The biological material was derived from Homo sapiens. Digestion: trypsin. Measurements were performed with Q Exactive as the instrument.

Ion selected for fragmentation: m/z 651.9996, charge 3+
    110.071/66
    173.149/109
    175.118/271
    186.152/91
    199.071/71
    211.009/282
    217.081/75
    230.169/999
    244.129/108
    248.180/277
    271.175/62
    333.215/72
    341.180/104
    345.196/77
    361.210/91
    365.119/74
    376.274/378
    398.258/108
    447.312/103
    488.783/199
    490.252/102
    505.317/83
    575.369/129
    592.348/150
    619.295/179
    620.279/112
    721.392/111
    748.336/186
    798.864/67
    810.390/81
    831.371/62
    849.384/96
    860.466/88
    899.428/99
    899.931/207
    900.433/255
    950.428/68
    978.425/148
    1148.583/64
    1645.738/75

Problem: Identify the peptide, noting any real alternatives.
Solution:
  (+229.16)-MEEETEVRESEK(+229.16) (prob. 99%)

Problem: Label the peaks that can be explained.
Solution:
ion	m/z
cleaved tag	230.169
a1	333.215
b1	361.210
y1	376.274
y6++	488.783
b2	490.252
y2	505.317
y3	592.348
b3	619.295
y4	721.392
b4	748.336
b5-H2O	831.371
b5	849.384
y5-NH3	860.466
a6	950.428
b6	978.425